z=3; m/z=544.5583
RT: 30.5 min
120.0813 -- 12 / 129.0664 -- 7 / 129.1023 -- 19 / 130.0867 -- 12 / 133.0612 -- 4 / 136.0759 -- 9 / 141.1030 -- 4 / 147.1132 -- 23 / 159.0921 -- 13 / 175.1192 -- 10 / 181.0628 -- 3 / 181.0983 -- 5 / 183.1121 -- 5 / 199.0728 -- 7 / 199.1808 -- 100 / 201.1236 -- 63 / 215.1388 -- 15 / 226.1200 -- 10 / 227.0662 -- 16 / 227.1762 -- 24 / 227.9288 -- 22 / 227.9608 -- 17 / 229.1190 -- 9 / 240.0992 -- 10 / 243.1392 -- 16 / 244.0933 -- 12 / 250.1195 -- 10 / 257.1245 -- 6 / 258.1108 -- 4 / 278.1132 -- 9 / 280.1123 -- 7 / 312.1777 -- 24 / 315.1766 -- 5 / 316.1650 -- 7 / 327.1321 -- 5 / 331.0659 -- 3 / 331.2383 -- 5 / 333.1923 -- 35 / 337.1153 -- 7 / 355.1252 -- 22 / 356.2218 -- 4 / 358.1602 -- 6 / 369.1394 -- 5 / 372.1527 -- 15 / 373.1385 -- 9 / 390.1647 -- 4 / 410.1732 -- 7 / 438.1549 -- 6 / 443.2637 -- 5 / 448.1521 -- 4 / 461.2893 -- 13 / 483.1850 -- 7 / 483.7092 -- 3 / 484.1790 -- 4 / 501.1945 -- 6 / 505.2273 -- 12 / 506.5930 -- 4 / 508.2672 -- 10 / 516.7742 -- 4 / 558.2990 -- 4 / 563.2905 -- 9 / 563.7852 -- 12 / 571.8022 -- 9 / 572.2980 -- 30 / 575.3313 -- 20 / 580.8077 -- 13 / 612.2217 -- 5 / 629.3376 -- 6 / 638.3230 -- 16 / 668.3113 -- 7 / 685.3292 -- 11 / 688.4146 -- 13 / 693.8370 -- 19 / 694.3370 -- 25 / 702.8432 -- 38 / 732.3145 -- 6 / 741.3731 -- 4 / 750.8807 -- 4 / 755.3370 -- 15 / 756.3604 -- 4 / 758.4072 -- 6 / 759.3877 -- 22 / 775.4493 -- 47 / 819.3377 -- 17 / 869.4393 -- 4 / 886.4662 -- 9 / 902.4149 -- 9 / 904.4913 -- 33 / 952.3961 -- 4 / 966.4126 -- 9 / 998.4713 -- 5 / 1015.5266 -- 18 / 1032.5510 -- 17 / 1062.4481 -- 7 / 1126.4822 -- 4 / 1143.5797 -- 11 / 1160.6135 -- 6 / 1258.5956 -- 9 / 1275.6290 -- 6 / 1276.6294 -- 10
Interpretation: DLNYC(+57.02)FSGM(+15.99)TDHR (0.90)
Modifications: carbamidomethylation on C5 and oxidation on M9 | Formula: C67H98N20O24S2 | Theoretical neutral mass: 1630.6504 Da | Mass error: +1.6 ppm | Cleavages seen: 6 of 12 | Residues the ladder does not order: D1-L2, N3-C5, G8-D11
Assigned peaks: 175.1192 (y1), 312.1777 (y2), 732.3145 (y6), 819.3377 (y7), 410.1732 (y7^2), 966.4126 (y8), 483.7092 (y8^2), 229.1190 (b2), 668.3113 (y6-CH4SO), 902.4149 (y8-CH4SO), 1062.4481 (y9-CH4SO), 201.1236 (a2), 120.0813 (Imm-F), 136.0759 (Imm-Y)
Probably mixed in: IIEDQQESLNKWK (3+, m/z 544.29): 147.1132 (y1), 227.1762 (b2), 333.1923 (y2), 461.2893 (y3), 575.3313 (y4), 688.4146 (y5), 775.4493 (y6), 904.4913 (y7), 1032.5510 (y8), 1160.6135 (y9), 1275.6290 (y10)

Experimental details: Organisms in this study: Mus musculus and Heterocephalus glaber. Conditions of this sample: extract: in-gel tryptic digest. Enzymatic digestion was performed using trypsin. The mass spectrometer used was Orbitrap Exploris 480, with HCD as the fragmentation method.